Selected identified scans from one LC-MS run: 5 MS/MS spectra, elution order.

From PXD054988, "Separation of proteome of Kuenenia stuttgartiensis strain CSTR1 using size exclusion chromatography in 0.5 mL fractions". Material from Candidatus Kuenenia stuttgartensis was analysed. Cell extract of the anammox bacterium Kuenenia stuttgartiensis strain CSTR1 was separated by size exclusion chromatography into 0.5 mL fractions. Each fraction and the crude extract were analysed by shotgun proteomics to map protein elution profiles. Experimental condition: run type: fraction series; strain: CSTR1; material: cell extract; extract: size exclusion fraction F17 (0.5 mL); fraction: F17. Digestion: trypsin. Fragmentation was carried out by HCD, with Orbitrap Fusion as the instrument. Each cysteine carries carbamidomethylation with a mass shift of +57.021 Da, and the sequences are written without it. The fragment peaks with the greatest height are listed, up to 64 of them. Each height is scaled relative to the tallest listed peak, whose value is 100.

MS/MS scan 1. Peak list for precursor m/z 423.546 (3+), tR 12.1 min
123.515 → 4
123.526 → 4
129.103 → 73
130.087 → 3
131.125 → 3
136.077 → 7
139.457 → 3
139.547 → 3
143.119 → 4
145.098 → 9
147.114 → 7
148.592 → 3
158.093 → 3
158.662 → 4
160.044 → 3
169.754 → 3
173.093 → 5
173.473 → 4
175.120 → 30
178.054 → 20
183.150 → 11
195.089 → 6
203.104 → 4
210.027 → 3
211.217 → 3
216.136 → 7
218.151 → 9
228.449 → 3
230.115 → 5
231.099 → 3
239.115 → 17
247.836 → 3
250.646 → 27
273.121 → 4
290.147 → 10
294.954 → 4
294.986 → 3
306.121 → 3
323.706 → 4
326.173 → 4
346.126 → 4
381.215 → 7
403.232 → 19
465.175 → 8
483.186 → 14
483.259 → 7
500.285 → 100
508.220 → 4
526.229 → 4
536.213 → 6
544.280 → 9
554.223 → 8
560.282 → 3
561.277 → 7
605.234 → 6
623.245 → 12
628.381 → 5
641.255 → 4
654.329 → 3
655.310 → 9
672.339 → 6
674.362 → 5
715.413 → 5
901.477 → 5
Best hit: HTEDASKPIDR
Est. probability: 99%
Calculated mass: 1267.6157 Da; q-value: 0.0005
Peak assignments:
123.515 → 4 "?"
123.526 → 4 "?"
129.103 → 73 "?"
130.087 → 3 "?"
131.125 → 3 "?"
136.077 → 7 "?"
139.457 → 3 "?"
139.547 → 3 "?"
143.119 → 4 "?"
145.098 → 9 "?"
147.114 → 7 "?"
148.592 → 3 "?"
158.093 → 3 "y1-NH3"
158.662 → 4 "?"
160.044 → 3 "?"
169.754 → 3 "?"
173.093 → 5 "?"
173.473 → 4 "?"
175.120 → 30 "y1"
178.054 → 20 "?"
183.150 → 11 "?"
195.089 → 6 "?"
203.104 → 4 "int TE-CO"
210.027 → 3 "?"
211.217 → 3 "?"
216.136 → 7 "int SK"
218.151 → 9 "?"
228.449 → 3 "?"
230.115 → 5 "?"
231.099 → 3 "int TE"
239.115 → 17 "b2"
247.836 → 3 "?"
250.646 → 27 "y4^2"
273.121 → 4 "y2-NH3"
290.147 → 10 "y2"
294.954 → 4 "?"
294.986 → 3 "?"
306.121 → 3 "?"
323.706 → 4 "?"
326.173 → 4 "int PID"
346.126 → 4 "int TED"
381.215 → 7 "?"
403.232 → 19 "y3"
465.175 → 8 "b4-H2O"
483.186 → 14 "b4"
483.259 → 7 "y4-NH3"
500.285 → 100 "y4"
508.220 → 4 "?"
526.229 → 4 "a5"
536.213 → 6 "b5-H2O"
544.280 → 9 "?"
554.223 → 8 "b5"
560.282 → 3 "?"
561.277 → 7 "?"
605.234 → 6 "?"
623.245 → 12 "b6-H2O"
628.381 → 5 "y5"
641.255 → 4 "b6"
654.329 → 3 "?"
655.310 → 9 "?"
672.339 → 6 "?"
674.362 → 5 "?"
715.413 → 5 "y6"
901.477 → 5 "y8"

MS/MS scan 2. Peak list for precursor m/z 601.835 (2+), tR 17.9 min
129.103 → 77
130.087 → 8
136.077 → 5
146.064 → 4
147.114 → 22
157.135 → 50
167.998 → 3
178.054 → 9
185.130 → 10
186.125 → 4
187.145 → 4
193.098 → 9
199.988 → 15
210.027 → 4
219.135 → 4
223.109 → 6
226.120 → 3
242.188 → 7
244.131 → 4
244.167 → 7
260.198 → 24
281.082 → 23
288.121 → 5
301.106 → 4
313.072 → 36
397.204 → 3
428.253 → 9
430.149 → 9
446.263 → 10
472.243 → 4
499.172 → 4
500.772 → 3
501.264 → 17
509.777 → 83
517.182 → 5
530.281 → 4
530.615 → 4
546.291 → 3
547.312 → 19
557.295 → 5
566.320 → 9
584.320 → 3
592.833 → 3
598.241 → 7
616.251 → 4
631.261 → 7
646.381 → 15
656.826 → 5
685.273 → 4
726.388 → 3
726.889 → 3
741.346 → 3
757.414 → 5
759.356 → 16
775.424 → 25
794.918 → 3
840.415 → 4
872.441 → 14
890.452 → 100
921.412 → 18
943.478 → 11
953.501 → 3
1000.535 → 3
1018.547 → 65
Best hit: AIKDEVTGEIK
Est. probability: 99%
Calculated mass: 1201.6554 Da; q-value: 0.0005
Peak assignments:
129.103 → 77 "y1-H2O"
130.087 → 8 "y1-NH3"
136.077 → 5 "?"
146.064 → 4 "?"
147.114 → 22 "y1"
157.135 → 50 "a2"
167.998 → 3 "?"
178.054 → 9 "?"
185.130 → 10 "b2"
186.125 → 4 "?"
187.145 → 4 "?"
193.098 → 9 "?"
199.988 → 15 "?"
210.027 → 4 "?"
219.135 → 4 "?"
223.109 → 6 "?"
226.120 → 3 "?"
242.188 → 7 "y2-H2O"
244.131 → 4 "int KD"
244.167 → 7 "?"
260.198 → 24 "y2"
281.082 → 23 "?"
288.121 → 5 "int TGE"
301.106 → 4 "?"
313.072 → 36 "?"
397.204 → 3 "?"
428.253 → 9 "b4"
430.149 → 9 "?"
446.263 → 10 "y4"
472.243 → 4 "b9^2"
499.172 → 4 "?"
500.772 → 3 "y9-H2O^2"
501.264 → 17 "y9-NH3^2"
509.777 → 83 "y9^2"
517.182 → 5 "?"
530.281 → 4 "y5-NH3"
530.615 → 4 "?"
546.291 → 3 "?"
547.312 → 19 "y5"
557.295 → 5 "b5"
566.320 → 9 "y10^2"
584.320 → 3 "?"
592.833 → 3 "prec-H2O^2"
598.241 → 7 "?"
616.251 → 4 "?"
631.261 → 7 "?"
646.381 → 15 "y6"
656.826 → 5 "?"
685.273 → 4 "?"
726.388 → 3 "?"
726.889 → 3 "?"
741.346 → 3 "?"
757.414 → 5 "b7"
759.356 → 16 "?"
775.424 → 25 "y7"
794.918 → 3 "?"
840.415 → 4 "?"
872.441 → 14 "y8-H2O"
890.452 → 100 "y8"
921.412 → 18 "?"
943.478 → 11 "b9"
953.501 → 3 "?"
1000.535 → 3 "y9-H2O"
1018.547 → 65 "y9"

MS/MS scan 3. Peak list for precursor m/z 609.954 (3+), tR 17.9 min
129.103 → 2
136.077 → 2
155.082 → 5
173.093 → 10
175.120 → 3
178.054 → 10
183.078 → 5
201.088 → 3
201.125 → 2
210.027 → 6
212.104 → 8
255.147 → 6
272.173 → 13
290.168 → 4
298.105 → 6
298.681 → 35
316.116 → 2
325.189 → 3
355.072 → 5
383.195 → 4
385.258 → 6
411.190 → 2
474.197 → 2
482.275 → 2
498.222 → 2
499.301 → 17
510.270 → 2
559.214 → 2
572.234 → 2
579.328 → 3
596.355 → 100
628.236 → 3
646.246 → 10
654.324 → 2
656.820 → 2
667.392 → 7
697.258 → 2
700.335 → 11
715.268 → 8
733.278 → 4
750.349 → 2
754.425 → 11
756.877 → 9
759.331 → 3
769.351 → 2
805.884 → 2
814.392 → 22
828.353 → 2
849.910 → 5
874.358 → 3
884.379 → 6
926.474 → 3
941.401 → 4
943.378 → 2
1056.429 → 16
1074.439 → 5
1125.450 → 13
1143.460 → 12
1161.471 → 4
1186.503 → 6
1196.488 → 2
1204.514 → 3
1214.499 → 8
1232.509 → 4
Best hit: EADLSRDDGDSAPNIPR
Est. probability: 99%
Calculated mass: 1826.8395 Da; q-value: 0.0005
Peak assignments:
129.103 → 2 "?"
136.077 → 2 "?"
155.082 → 5 "?"
173.093 → 10 "a2"
175.120 → 3 "y1"
178.054 → 10 "?"
183.078 → 5 "b2-H2O"
201.088 → 3 "b2"
201.125 → 2 "int LS"
210.027 → 6 "?"
212.104 → 8 "int PN"
255.147 → 6 "y2-NH3"
272.173 → 13 "y2"
290.168 → 4 "y5-NH3^2"
298.105 → 6 "b3-H2O"
298.681 → 35 "y5^2"
316.116 → 2 "b3"
325.189 → 3 "int PNI"
355.072 → 5 "?"
383.195 → 4 "?"
385.258 → 6 "y3"
411.190 → 2 "b4-H2O"
474.197 → 2 "int SRDD"
482.275 → 2 "y4-NH3"
498.222 → 2 "b5-H2O"
499.301 → 17 "y4"
510.270 → 2 "?"
559.214 → 2 "?"
572.234 → 2 "b11-H2O^2"
579.328 → 3 "y5-NH3"
596.355 → 100 "y5"
628.236 → 3 "?"
646.246 → 10 "?"
654.324 → 2 "b6-H2O"
656.820 → 2 "y12^2"
667.392 → 7 "y6"
697.258 → 2 "?"
700.335 → 11 "y13^2"
715.268 → 8 "?"
733.278 → 4 "?"
750.349 → 2 "?"
754.425 → 11 "y7"
756.877 → 9 "y14^2"
759.331 → 3 "?"
769.351 → 2 "b7-H2O"
805.884 → 2 "y15-NH3^2"
814.392 → 22 "y15^2"
828.353 → 2 "?"
849.910 → 5 "y16^2"
874.358 → 3 "?"
884.379 → 6 "b8-H2O"
926.474 → 3 "y9"
941.401 → 4 "b9-H2O"
943.378 → 2 "?"
1056.429 → 16 "b10-H2O"
1074.439 → 5 "b10"
1125.450 → 13 "?"
1143.460 → 12 "b11-H2O"
1161.471 → 4 "b11"
1186.503 → 6 "?"
1196.488 → 2 "?"
1204.514 → 3 "a12"
1214.499 → 8 "b12-H2O"
1232.509 → 4 "b12"

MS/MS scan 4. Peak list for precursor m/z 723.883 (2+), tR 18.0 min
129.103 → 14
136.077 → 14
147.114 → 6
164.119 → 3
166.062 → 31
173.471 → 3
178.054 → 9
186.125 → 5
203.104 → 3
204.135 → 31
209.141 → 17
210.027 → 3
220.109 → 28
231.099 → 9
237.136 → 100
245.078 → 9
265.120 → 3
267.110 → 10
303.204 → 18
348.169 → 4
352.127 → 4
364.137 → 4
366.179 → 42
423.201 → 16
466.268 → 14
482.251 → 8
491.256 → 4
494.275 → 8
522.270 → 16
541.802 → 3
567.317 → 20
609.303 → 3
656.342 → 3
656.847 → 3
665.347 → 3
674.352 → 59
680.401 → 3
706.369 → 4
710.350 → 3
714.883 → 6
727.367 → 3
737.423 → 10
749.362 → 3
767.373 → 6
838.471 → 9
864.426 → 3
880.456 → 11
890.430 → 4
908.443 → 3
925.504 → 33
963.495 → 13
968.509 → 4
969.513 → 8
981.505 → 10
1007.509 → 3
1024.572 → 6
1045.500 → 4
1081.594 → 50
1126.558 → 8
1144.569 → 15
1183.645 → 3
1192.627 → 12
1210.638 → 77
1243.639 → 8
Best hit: VHEGVSTGITYVGK
Est. probability: 99%
Calculated mass: 1445.7514 Da; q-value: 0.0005
Peak assignments:
129.103 → 14 "y1-H2O"
136.077 → 14 "Y immonium"
147.114 → 6 "y1"
164.119 → 3 "?"
166.062 → 31 "?"
173.471 → 3 "?"
178.054 → 9 "?"
186.125 → 5 "y2-H2O"
203.104 → 3 "?"
204.135 → 31 "y2"
209.141 → 17 "a2"
210.027 → 3 "?"
220.109 → 28 "?"
231.099 → 9 "?"
237.136 → 100 "b2"
245.078 → 9 "?"
265.120 → 3 "int TY"
267.110 → 10 "int HE"
303.204 → 18 "y3"
348.169 → 4 "b3-H2O"
352.127 → 4 "?"
364.137 → 4 "?"
366.179 → 42 "b3"
423.201 → 16 "b4"
466.268 → 14 "y4"
482.251 → 8 "b10-H2O^2"
491.256 → 4 "b10^2"
494.275 → 8 "a5"
522.270 → 16 "b5"
541.802 → 3 "?"
567.317 → 20 "y5"
609.303 → 3 "b6"
656.342 → 3 "?"
656.847 → 3 "?"
665.347 → 3 "y13-H2O^2"
674.352 → 59 "y13^2"
680.401 → 3 "y6"
706.369 → 4 "?"
710.350 → 3 "b7"
714.883 → 6 "prec-H2O^2"
727.367 → 3 "?"
737.423 → 10 "y7"
749.362 → 3 "b8-H2O"
767.373 → 6 "b8"
838.471 → 9 "y8"
864.426 → 3 "?"
880.456 → 11 "b9"
890.430 → 4 "?"
908.443 → 3 "?"
925.504 → 33 "y9"
963.495 → 13 "b10-H2O"
968.509 → 4 "?"
969.513 → 8 "?"
981.505 → 10 "b10"
1007.509 → 3 "?"
1024.572 → 6 "y10"
1045.500 → 4 "?"
1081.594 → 50 "y11"
1126.558 → 8 "b11-H2O"
1144.569 → 15 "b11"
1183.645 → 3 "?"
1192.627 → 12 "y12-H2O"
1210.638 → 77 "y12"
1243.639 → 8 "b12"

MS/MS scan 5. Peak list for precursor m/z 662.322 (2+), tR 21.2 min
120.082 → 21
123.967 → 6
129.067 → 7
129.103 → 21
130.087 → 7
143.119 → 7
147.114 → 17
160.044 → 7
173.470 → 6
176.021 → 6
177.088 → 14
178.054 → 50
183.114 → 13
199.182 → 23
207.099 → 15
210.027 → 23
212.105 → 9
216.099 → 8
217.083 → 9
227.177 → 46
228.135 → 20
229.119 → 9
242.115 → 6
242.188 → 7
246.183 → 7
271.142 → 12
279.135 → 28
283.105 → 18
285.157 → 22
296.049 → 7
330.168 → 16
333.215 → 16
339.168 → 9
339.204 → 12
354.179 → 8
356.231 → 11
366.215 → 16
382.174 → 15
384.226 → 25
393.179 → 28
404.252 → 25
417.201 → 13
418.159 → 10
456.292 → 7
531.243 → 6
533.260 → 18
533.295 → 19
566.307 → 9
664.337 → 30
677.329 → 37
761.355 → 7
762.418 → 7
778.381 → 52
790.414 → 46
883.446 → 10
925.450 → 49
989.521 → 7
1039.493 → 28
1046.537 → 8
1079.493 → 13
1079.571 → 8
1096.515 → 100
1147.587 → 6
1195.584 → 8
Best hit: GAVGNFNMEASVK
Est. probability: 99%
Calculated mass: 1322.6289 Da; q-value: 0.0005
Peak assignments:
120.082 → 21 "F immonium"
123.967 → 6 "?"
129.067 → 7 "b2"
129.103 → 21 "y1-H2O"
130.087 → 7 "y1-NH3"
143.119 → 7 "?"
147.114 → 17 "y1"
160.044 → 7 "?"
173.470 → 6 "?"
176.021 → 6 "?"
177.088 → 14 "?"
178.054 → 50 "?"
183.114 → 13 "?"
199.182 → 23 "?"
207.099 → 15 "?"
210.027 → 23 "?"
212.105 → 9 "?"
216.099 → 8 "?"
217.083 → 9 "?"
227.177 → 46 "?"
228.135 → 20 "b3"
229.119 → 9 "?"
242.115 → 6 "?"
242.188 → 7 "?"
246.183 → 7 "y2"
271.142 → 12 "int VGN"
279.135 → 28 "?"
283.105 → 18 "?"
285.157 → 22 "b4"
296.049 → 7 "?"
330.168 → 16 "?"
333.215 → 16 "y3"
339.168 → 9 "?"
339.204 → 12 "?"
354.179 → 8 "?"
356.231 → 11 "?"
366.215 → 16 "?"
382.174 → 15 "b5-NH3"
384.226 → 25 "?"
393.179 → 28 "?"
404.252 → 25 "y4"
417.201 → 13 "?"
418.159 → 10 "?"
456.292 → 7 "?"
531.243 → 6 "?"
533.260 → 18 "?"
533.295 → 19 "y5"
566.307 → 9 "?"
664.337 → 30 "y6"
677.329 → 37 "?"
761.355 → 7 "y7-NH3"
762.418 → 7 "?"
778.381 → 52 "y7"
790.414 → 46 "?"
883.446 → 10 "?"
925.450 → 49 "y8"
989.521 → 7 "?"
1039.493 → 28 "y9"
1046.537 → 8 "?"
1079.493 → 13 "y10-NH3"
1079.571 → 8 "?"
1096.515 → 100 "y10"
1147.587 → 6 "?"
1195.584 → 8 "y11"